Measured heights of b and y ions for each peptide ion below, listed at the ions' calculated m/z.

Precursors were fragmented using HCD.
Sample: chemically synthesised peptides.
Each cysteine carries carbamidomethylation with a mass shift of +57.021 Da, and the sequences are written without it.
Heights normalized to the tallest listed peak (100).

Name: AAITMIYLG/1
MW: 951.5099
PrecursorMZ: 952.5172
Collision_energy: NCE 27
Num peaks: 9
189.123 2 y2
256.166 9 b3
352.187 5 y3
357.213 21 b4
465.271 2 y4
488.254 100 b5
601.338 59 b6
764.401 52 b7
877.485 8 b8

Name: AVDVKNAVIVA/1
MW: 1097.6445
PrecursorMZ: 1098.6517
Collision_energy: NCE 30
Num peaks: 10
171.113 6 b2
286.140 100 b3
385.208 51 b4
513.303 21 b5
627.346 59 b6
698.383 97 b7
714.451 11 y7
797.452 79 b8
910.536 58 b9
1009.604 25 b10

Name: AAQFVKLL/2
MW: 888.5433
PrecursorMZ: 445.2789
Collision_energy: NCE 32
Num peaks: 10
132.102 100 y1
143.081 69 b2
245.186 42 y2
271.140 33 b3
373.281 98 y3
418.208 25 b4
472.349 30 y4
619.418 34 y5
747.476 10 y6
758.456 20 b7

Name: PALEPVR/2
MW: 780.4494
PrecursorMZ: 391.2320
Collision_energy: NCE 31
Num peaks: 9
169.097 53 b2
175.119 23 y1
274.187 1 y2
282.181 10 b3
371.240 61 y3
411.224 5 b4
500.283 26 y4
613.367 81 y5
684.404 100 y6

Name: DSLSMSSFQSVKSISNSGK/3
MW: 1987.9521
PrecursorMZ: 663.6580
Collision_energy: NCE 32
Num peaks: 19
147.113 30 y1
203.066 18 b2
204.134 11 y2
291.166 12 y3
316.150 12 b3
403.182 9 b4
492.241 26 y5
605.325 8 y6
641.344 22 y12^2+
684.859 27 y13^2+
692.357 25 y7
728.376 51 y14^2+
793.896 51 y15^2+
820.452 32 y8
837.412 100 y16^2+
893.954 20 y17^2+
919.521 12 y9
1006.553 32 y10
1134.611 10 y11

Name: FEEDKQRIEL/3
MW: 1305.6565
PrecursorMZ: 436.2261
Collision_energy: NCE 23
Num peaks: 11
132.102 13 y1
277.118 17 b2
393.745 6 y6^2+
451.259 9 y7^2+
467.225 4 b7^2+
515.780 66 y8^2+
523.767 4 b8^2+
530.330 4 y4
580.301 100 y9^2+
588.288 26 b9^2+
658.388 6 y5

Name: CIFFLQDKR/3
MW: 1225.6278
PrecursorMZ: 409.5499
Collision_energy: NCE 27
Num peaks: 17
152.111 2 y2^2+
175.119 12 y1
209.624 1 y3^2+
273.653 3 y4^2+
274.122 17 b2
303.214 47 y2
330.195 27 y5^2+
403.730 49 y6^2+
418.241 21 y3
421.190 13 b3
477.264 100 y7^2+
533.806 12 y8^2+
546.299 47 y4
568.259 6 b4
659.383 64 y5
806.452 20 y6
953.520 2 y7